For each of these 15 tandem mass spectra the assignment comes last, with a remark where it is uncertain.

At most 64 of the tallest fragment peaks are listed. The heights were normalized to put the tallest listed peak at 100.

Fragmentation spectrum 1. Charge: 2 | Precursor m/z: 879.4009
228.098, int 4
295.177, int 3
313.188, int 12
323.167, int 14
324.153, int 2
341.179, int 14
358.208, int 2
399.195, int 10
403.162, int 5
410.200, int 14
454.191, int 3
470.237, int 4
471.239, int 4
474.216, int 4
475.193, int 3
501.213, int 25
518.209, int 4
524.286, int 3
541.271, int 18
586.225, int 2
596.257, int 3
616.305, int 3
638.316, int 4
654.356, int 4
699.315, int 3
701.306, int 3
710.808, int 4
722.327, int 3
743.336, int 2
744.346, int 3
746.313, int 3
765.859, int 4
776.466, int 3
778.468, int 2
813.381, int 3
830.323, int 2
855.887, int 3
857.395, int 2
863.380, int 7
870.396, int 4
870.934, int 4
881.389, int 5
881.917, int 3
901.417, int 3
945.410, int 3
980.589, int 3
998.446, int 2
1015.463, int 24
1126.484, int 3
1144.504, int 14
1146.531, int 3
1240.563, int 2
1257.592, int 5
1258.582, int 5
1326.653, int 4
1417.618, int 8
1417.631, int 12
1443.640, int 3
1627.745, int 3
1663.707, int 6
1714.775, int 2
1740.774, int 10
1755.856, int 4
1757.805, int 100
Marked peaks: 399.195 = y3, 470.237 = y4, 541.271 = y5, 654.356 = y6, 901.417 = y8, 1015.463 = y9, 1144.504 = y10, 1257.592 = y11, 1417.618 = y12, 765.859 = y13++, 228.098 = b2, 341.179 = b3, 501.213 = b4, 743.336 = b6, 857.395 = b7, 998.446 = y9-NH3, 1126.484 = y10-H2O, 1240.563 = y11-NH3, 323.167 = b3-H2O, 324.153 = b3-NH3, 313.188 = a3, 870.396 = precursor-H2O++, 403.162 = internal C(+57.02)IE, 475.193 = internal NSC(+57.02)I
Best hit: (+26.02)-NSLC(+57.02)IENSC(+57.02)IAAHDK (prob. 0.90)
Intensity explained: 42% | Bonds covered: 10 of 14 | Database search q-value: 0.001

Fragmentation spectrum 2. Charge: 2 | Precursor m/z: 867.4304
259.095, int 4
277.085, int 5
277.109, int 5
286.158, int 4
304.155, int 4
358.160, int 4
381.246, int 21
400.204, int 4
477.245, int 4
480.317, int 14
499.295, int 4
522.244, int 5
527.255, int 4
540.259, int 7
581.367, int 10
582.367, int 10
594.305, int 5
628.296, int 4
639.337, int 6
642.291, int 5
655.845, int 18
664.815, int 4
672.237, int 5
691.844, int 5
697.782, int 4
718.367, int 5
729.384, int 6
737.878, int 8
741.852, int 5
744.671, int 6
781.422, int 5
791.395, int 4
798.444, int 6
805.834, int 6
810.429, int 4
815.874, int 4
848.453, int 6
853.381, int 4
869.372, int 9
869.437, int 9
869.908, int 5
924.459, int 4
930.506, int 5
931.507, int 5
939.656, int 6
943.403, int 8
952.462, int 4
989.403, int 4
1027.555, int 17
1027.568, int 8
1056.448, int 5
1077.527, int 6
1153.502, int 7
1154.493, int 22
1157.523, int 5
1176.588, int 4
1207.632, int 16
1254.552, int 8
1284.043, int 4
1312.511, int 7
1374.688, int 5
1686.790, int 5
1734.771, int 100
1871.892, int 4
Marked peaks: 1056.448 = y9, 1153.502 = y10, 1254.552 = y11, 381.246 = b3, 480.317 = b4, 581.367 = b5
Best hit: (+26.02)-LLQVTPADSGEYVC(+57.02)R (prob. 0.40); alternatively another sequence or form (prob. 0.60)

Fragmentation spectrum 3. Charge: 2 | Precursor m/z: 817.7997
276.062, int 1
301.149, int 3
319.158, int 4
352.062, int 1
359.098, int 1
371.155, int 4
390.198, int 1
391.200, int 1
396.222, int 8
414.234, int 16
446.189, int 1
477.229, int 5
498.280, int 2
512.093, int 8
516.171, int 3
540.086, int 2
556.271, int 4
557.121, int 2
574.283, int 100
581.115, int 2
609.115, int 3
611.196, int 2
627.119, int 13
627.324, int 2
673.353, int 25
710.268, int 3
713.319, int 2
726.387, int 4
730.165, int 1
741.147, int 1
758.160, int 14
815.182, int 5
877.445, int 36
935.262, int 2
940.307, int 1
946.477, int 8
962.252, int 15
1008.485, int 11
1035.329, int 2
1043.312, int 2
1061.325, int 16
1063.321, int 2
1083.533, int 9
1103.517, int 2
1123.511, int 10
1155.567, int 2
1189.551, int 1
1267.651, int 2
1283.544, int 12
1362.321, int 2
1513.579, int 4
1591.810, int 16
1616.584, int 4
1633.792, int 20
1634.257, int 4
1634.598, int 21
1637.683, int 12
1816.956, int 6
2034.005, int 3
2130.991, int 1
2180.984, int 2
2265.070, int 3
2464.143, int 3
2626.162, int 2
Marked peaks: 319.158 = y3, 390.198 = y4, 477.229 = y5, 574.283 = y6, 673.353 = y7, 877.445 = y9, 1008.485 = y10, 1123.511 = y11, 1283.544 = y12, 352.062 = b2, 512.093 = b3, 627.119 = b4, 758.160 = b5, 815.182 = b6, 962.252 = b7, 1061.325 = b8, 301.149 = y3-H2O, 556.271 = y6-H2O, 609.115 = b4-H2O, 1043.312 = b8-H2O, 730.165 = a5, 1634.598 = precursor, 276.062 = internal C(+57.02)D, 371.155 = internal PSAD
Best hit: C(+119.00)EC(+57.02)DMGFVPSADGK (prob. 0.85); alternatively another sequence or form (prob. 0.15)
Elemental formula: C64H99N17O25S4 | Intensity explained: 66% | Bonds covered: 10 of 13 | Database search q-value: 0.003

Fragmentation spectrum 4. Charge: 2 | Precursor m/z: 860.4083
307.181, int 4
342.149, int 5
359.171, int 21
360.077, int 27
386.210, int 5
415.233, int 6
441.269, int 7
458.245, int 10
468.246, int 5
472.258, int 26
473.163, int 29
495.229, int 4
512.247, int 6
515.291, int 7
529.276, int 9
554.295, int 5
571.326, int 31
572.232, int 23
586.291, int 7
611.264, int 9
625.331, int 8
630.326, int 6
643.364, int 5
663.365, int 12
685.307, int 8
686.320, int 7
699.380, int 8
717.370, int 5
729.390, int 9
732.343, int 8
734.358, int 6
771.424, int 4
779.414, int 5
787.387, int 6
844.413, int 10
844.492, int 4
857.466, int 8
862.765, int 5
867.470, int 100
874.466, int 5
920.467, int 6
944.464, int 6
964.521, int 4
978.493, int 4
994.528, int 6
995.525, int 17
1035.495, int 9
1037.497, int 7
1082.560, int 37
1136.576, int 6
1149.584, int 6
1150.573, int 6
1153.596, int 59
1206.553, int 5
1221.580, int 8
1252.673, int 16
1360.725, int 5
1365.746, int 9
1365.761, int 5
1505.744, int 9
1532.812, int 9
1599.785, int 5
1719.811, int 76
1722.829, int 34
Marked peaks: 663.365 = y5, 920.467 = y7, 1035.495 = y8, 1360.725 = y11, 360.077 = b2, 473.163 = b3, 572.232 = b4, 685.307 = b5
Best hit: C(+119.00)HLVIDEQPLMFR (prob. 0.40); alternatively another sequence or form (prob. 0.60)

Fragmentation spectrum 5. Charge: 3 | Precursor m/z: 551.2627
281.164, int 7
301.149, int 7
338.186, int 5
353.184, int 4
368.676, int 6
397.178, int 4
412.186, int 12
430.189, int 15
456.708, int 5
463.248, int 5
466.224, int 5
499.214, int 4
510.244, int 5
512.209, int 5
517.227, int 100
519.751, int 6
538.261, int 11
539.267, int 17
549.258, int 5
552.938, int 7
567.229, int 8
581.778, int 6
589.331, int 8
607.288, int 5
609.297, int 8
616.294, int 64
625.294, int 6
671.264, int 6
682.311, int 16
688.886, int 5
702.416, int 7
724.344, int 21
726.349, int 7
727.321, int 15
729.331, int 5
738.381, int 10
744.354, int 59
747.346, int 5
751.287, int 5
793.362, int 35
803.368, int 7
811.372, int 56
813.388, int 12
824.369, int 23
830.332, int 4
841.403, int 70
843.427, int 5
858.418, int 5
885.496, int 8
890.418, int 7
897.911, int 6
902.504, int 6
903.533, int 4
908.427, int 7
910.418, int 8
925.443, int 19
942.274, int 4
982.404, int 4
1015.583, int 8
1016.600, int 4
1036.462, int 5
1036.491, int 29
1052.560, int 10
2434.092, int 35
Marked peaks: 301.149 = y3, 430.189 = y4, 517.227 = y5, 616.294 = y6, 744.354 = y7, 841.403 = y8, 538.261 = b5, 724.344 = b6, 811.372 = b7, 908.427 = b8, 1036.491 = b9, 412.186 = y4-H2O, 499.214 = y5-H2O, 726.349 = y7-H2O, 727.321 = y7-NH3, 824.369 = y8-NH3, 910.418 = y9-H2O, 549.258 = y10-NH3++, 793.362 = b7-H2O, 397.178 = b7-H2O++, 890.418 = b8-H2O
Best hit: GETHLWSPQVSED(-18.01)GK (prob. 0.80); alternatively GETHLWSPQVSE(-18.01)DGK (prob. 0.05); alternatively another sequence or form (prob. 0.15)
Positional isomers that this scan does not fully resolve.

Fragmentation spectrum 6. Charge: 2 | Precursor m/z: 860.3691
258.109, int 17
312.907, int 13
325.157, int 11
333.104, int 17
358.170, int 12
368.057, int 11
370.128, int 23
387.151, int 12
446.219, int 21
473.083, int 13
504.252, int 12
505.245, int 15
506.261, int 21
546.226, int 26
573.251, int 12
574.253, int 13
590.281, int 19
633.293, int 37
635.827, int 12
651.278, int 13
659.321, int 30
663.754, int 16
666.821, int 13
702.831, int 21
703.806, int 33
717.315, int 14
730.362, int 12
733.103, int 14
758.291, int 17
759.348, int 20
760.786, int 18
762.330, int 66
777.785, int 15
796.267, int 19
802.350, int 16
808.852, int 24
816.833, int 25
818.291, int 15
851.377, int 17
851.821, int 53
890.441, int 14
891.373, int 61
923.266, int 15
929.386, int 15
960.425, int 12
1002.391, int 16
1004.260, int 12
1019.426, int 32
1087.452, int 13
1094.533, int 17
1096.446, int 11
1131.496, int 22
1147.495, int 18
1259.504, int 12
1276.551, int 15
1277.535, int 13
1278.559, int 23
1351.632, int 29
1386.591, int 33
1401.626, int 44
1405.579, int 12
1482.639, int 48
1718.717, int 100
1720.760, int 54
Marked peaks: 504.252 = y4, 633.293 = y5, 762.330 = y6, 891.373 = y7, 1019.426 = y8, 1147.495 = y9, 574.253 = y9++, 1276.551 = y10, 1405.579 = y11, 573.251 = b5, 1087.452 = b9, 358.170 = y3-NH3, 1002.391 = y8-NH3, 1259.504 = y10-NH3, 851.377 = precursor-H2O++, 387.151 = internal Q(+0.98)EQ
Best hit: NSLQ(+0.98)EQQEEEEEAR (prob. 0.70); alternatively N(+0.98)SLQEQQEEEEEAR (prob. 0.25)
Positional isomers that this scan does not fully resolve.

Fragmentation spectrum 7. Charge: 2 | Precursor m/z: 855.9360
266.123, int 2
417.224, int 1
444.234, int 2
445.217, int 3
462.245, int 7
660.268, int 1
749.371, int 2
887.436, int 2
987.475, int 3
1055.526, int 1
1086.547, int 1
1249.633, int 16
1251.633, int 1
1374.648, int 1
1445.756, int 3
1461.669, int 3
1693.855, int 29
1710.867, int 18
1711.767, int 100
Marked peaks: 887.436 = y7, 1055.526 = y9, 1249.633 = y11, 1445.756 = y13, 266.123 = b2, 462.245 = b4, 444.234 = b4-H2O, 445.217 = b4-NH3, 1710.867 = precursor
Best hit: QHPVPPPAQNQN(+0.98)QVR (prob. 0.25); alternatively QHPVPPPAQN(+0.98)QNQVR (prob. 0.20); alternatively QHPVPPPAQNQ(+0.98)NQVR (prob. 0.15); alternatively QHPVPPPAQNQNQ(+0.98)VR (prob. 0.15); alternatively another sequence or form (prob. 0.25)
Positional isomers that this scan does not fully resolve.

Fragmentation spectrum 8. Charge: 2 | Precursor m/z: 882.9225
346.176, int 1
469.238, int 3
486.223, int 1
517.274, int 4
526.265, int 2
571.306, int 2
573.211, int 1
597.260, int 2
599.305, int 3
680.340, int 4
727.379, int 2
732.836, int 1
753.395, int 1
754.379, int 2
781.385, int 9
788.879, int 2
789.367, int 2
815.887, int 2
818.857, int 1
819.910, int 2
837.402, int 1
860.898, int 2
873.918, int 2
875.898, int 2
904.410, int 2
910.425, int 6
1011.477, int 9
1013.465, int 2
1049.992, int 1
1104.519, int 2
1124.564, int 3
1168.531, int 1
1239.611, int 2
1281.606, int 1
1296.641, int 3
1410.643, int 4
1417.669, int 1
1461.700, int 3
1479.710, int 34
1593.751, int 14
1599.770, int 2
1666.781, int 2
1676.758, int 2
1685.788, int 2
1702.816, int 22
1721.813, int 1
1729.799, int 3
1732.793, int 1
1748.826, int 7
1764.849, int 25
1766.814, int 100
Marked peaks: 517.274 = y4, 680.340 = y5, 781.385 = y6, 910.425 = y7, 1011.477 = y8, 1124.564 = y9, 1479.710 = y13, 1593.751 = y14, 469.238 = b5, 526.265 = b6, 753.395 = b8, 1461.700 = y13-H2O, 788.879 = y14-NH3++, 837.402 = b9-NH3, 873.918 = precursor-NH3++
Best hit: VANPSGNLTETYVQDR isolated at M+1 (prob. 0.40); alternatively VAN(+0.98)PSGNLTETYVQDR (prob. 0.35); alternatively another sequence or form (prob. 0.25)
The extra dalton could be deamidation or an isotope peak.

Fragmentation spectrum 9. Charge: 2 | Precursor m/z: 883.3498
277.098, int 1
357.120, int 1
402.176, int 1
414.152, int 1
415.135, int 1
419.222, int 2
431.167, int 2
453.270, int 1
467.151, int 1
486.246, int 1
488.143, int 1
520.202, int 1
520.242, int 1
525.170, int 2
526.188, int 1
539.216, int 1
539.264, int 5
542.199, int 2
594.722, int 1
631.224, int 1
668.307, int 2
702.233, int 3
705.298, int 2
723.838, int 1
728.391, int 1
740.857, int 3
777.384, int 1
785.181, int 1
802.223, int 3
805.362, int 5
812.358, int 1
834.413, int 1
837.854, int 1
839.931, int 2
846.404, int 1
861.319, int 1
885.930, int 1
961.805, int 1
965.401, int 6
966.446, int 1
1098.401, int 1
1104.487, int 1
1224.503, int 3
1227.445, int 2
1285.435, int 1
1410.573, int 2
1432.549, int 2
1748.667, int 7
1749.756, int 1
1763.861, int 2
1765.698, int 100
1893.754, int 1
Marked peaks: 539.264 = y5, 668.307 = y6, 805.362 = y7, 965.401 = y8, 1224.503 = y10, 705.298 = y12++, 357.120 = b3, 414.152 = b4, 542.199 = b5, 702.233 = b6, 1098.401 = b9, 1227.445 = b10, 525.170 = b5-NH3, 1765.698 = precursor
Best hit: C(+57.02)VN(-17.03)GQC(+57.02)VC(+57.02)HEGFMGK (prob. 0.65); alternatively C(+57.02)VNGQ(-17.03)C(+57.02)VC(+57.02)HEGFMGK (prob. 0.05); alternatively another sequence or form (prob. 0.30)
Positional isomers that this scan does not fully resolve.

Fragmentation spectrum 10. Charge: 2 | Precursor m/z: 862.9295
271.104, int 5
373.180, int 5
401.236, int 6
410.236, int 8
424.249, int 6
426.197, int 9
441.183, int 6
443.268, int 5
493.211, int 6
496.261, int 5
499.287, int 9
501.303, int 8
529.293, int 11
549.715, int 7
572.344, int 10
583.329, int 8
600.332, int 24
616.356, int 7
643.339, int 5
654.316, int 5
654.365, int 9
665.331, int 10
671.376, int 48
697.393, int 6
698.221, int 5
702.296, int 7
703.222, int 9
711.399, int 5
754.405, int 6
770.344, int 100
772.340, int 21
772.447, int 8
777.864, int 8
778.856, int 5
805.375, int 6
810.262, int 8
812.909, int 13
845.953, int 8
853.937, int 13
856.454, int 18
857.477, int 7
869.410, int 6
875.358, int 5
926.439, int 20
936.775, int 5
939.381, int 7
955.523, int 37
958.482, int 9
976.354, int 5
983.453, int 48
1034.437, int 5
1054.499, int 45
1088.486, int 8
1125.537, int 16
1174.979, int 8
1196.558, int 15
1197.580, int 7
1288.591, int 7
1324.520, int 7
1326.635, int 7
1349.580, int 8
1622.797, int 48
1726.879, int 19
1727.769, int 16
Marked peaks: 770.344 = y9, 869.410 = y10, 926.439 = y11, 983.453 = y12, 1054.499 = y13, 1125.537 = y14, 1196.558 = y15, 401.236 = b4, 529.293 = b5, 600.332 = b6, 671.376 = b7, 856.454 = b10, 955.523 = b11, 426.197 = y10-H2O++, 501.303 = a5, 572.344 = a6, 853.937 = precursor-H2O++
Best hit: TSIVQAAAGGVPGGGSN(-17.03)NGK (prob. 0.20); alternatively TSIVQAAAGGVPGGGSNN(-17.03)GK (prob. 0.20); alternatively another sequence or form (prob. 0.60)
Positional isomers that this scan does not fully resolve.

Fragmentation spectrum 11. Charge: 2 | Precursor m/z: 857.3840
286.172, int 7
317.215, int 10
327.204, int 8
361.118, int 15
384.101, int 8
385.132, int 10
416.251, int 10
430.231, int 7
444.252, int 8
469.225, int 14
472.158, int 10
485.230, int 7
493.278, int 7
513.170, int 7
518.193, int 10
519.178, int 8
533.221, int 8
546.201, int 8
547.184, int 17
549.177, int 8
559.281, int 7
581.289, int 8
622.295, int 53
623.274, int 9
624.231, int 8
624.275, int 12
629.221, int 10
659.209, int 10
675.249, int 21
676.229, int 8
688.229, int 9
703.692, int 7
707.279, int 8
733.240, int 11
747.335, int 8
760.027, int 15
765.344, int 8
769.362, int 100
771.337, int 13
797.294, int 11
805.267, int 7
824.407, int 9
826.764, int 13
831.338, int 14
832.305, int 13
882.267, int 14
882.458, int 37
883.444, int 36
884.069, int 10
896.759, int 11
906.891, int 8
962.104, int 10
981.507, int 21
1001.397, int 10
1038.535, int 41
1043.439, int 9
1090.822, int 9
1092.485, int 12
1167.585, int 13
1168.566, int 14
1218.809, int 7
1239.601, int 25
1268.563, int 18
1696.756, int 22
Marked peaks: 622.295 = y5, 769.362 = y6, 882.458 = y7, 981.507 = y8, 1038.535 = y9, 1167.585 = y10, 547.184 = b5, 676.229 = b6, 733.240 = b7, 832.305 = b8, 1092.485 = b10, 659.209 = b6-NH3, 361.118 = internal C(+57.02)Q(+0.98)A
Best hit: GEC(+57.02)Q(+0.98)AEGVLFFQGDR (prob. 0.30); alternatively another sequence or form (prob. 0.70)

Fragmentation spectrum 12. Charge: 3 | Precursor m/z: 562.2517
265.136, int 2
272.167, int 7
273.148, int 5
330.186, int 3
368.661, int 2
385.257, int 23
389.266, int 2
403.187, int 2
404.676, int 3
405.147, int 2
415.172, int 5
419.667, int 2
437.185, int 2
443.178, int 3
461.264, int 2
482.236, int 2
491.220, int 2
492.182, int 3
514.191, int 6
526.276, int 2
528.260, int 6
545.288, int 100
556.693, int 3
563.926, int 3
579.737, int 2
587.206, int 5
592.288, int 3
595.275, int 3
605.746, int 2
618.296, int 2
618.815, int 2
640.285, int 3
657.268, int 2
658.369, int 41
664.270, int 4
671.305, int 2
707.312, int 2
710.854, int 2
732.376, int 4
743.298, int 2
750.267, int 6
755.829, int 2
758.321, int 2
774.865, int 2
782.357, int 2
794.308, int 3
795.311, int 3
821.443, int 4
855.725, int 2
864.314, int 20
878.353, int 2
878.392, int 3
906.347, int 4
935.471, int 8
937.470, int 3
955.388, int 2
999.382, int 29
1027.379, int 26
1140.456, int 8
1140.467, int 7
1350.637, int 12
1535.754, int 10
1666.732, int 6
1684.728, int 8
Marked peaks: 272.167 = y2, 385.257 = y3, 545.288 = y4, 273.148 = y4++, 658.369 = y5, 821.443 = y6, 935.471 = y8, 618.296 = y10++, 587.206 = b4, 750.267 = b5, 864.314 = b7, 1027.379 = b8, 514.191 = b8++, 1140.456 = b9, 755.829 = b12++, 528.260 = y4-NH3, 999.382 = a8, 1684.728 = precursor, 415.172 = internal NHY, 437.185 = internal YLC(+57.02)
Best hit: C(+119.00)INHYGGYLC(+57.02)LPR (prob. 0.85); alternatively another sequence or form (prob. 0.15)
Elemental formula: C72H109N21O20S3 | Intensity explained: 70% | Bonds covered: 9 of 12 | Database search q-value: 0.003

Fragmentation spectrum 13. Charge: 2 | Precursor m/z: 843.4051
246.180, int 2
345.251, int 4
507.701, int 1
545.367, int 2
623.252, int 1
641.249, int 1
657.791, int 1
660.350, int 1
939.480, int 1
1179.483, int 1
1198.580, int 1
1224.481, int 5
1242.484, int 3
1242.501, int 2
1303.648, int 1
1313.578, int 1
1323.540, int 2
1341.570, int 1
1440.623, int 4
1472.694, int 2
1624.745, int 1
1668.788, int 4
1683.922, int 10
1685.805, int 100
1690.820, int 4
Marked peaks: 246.180 = y2, 345.251 = y3, 545.367 = y5, 1472.694 = y12, 641.249 = b6, 1242.484 = b11, 1341.570 = b12, 1440.623 = b13, 623.252 = b6-H2O, 1224.481 = b11-H2O, 1323.540 = b12-H2O, 1685.805 = precursor
Best hit: AAAFEEQENETVVVK with a sodium ion in place of a proton (+21.982 Da) (unlocalised) (prob. 0.40); alternatively another sequence or form (prob. 0.60)

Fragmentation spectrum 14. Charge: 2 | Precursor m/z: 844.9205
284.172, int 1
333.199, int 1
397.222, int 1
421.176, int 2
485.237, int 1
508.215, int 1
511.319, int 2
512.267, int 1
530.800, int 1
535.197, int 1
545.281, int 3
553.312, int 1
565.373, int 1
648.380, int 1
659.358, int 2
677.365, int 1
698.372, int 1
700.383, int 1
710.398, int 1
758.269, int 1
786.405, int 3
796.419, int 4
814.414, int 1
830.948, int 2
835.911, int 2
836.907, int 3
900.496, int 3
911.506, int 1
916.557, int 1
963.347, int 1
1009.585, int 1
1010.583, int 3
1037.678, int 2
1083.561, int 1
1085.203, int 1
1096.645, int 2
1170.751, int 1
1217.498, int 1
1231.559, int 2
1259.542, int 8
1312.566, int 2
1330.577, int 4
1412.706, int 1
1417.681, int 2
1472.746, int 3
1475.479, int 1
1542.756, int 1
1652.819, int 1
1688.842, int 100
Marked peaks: 1472.746 = y14, 1259.542 = b12, 1330.577 = b13, 1542.756 = b15, 677.365 = y13-H2O++, 1312.566 = b13-H2O, 835.911 = precursor-H2O++, 1688.842 = precursor
Best hit: SETSGSFEDALLAIVK + a sodium ion in place of a proton (+21.982 Da) (site open) (prob. 0.40); alternatively another sequence or form (prob. 0.60)

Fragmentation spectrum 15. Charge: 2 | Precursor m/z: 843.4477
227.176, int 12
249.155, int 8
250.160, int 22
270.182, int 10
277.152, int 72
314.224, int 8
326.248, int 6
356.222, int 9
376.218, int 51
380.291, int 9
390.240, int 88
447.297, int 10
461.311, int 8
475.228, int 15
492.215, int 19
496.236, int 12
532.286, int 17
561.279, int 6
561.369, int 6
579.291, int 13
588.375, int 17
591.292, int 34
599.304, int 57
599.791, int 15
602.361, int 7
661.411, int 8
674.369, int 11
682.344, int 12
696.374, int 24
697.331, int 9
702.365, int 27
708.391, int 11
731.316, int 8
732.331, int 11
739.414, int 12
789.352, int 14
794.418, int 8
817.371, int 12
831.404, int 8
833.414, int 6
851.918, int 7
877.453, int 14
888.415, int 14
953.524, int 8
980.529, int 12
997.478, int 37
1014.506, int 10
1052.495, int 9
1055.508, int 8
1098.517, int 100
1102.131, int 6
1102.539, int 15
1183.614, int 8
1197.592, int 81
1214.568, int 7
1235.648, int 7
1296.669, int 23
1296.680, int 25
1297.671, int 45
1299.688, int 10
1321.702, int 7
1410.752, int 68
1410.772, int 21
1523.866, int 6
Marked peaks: 496.236 = y4, 997.478 = y9, 1098.517 = y10, 1197.592 = y11, 599.304 = y11++, 1296.669 = y12, 277.152 = b2, 390.240 = b3, 588.375 = b5, 980.529 = b9, 696.374 = y13-H2O++, 249.155 = a2, 227.176 = internal LI
Best hit: YLIVVTD(-18.01)GHPLEGYK (prob. 0.55); alternatively another sequence or form (prob. 0.45)

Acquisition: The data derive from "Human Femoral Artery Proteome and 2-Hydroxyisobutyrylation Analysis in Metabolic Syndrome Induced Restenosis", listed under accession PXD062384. Sampled organism(s): Homo sapiens. The study examines how metabolic syndrome relates to restenosis after stenting in peripheral arterial disease, profiling the proteome and lysine 2-hydroxyisobutyrylation (Khib) in human femoral artery tissue. Whole-proteome and Khib-modified peptide analyses were performed on restenotic vessels from patients with and without metabolic syndrome. Enzymatic digestion was performed using trypsin. What were the spectra measured on? timsTOF Pro. Fragments with a clear isotope pattern were recalculated as singly charged ions.